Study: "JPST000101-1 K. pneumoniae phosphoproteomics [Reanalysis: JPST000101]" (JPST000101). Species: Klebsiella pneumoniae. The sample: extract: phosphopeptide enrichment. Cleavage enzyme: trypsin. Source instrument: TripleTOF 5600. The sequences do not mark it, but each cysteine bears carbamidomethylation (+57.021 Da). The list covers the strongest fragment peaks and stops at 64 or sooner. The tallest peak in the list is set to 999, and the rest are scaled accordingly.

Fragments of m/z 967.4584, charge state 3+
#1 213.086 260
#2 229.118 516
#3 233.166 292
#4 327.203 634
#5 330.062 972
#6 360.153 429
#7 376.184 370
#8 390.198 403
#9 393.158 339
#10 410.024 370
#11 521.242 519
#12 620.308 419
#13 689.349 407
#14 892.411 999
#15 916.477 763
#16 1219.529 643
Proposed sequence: NMFIRPSDEELAEFEPDFIVMN(deam)GAK
P(correct): 0.50
Other candidates: none of these - 0.50
Precursor neutral mass: 2899.353 Da
Annotated peaks: 390.198 -> y4, 521.242 -> y5, 620.308 -> y6, 393.158 -> b3, 1219.529 -> b10, 360.153 -> internal PDF, 376.184 -> internal DFI